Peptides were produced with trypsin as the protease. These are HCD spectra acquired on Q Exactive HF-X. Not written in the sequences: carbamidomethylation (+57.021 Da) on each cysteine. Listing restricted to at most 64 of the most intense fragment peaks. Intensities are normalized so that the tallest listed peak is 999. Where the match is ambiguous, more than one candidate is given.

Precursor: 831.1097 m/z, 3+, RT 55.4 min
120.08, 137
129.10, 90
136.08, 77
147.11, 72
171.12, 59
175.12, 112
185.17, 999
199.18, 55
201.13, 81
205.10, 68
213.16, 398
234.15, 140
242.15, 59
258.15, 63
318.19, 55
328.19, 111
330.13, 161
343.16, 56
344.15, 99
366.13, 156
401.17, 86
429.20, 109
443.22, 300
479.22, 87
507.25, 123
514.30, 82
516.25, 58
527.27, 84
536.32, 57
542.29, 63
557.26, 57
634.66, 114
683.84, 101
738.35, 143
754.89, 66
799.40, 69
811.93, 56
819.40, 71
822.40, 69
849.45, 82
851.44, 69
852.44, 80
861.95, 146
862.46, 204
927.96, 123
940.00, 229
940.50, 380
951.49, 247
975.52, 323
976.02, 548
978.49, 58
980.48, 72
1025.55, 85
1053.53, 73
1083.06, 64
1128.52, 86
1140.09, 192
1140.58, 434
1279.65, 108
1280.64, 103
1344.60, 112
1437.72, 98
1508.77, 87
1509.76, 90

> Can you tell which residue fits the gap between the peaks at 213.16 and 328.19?
The gap is 115.03, which matches aspartate (D), residue mass 115.03.

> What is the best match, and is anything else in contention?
{"VIDDVAGVTLASASTLDKEVSGESK": "secure"}

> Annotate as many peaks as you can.
| m/z | ion |
|---|---|
| 147.11 | y_1 |
| 234.15 | y_2 |
| 507.25 | y_5 |
| 978.49 | y_9 |
| 1279.65 | y_12 |
| 1437.72 | y_14 |
| 1508.77 | y_15 |
| 754.89 | y_15++ |
| 861.95 | y_17++ |
| 940.00 | y_19++ |
| 975.52 | y_20++ |
| 213.16 | b_2 |
| 328.19 | b_3 |
| 443.22 | b_4 |
| 542.29 | b_5 |
| 129.10 | y_1-H2O |
| 185.17 | a_2 |
| 258.15 | internal GVT |
| 330.13 | internal DDV |
| 343.16 | internal DVAG |
| 344.15 | internal IDD |
| 401.17 | internal DDVA |
| 862.46 | y_17++ isotope |
| 940.50 | y_19++ isotope |
| 976.02 | y_20++ isotope |
| 1509.76 | y_15 isotope |

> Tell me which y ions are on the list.
y1, y2, y5, y9, y12, y14, y15, y17, y19 and y20.

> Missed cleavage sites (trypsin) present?
1, C-terminal to K18.

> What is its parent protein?
Large ribosomal subunit protein uL18 (rplR, A0AAW9JVY7, Carnobacterium maltaromaticum), residues 47 to 71.

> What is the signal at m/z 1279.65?
The ion at m/z 1279.65 is y_12, corresponding to the last 12 residues (STLDKEVSGESK), charge 1+.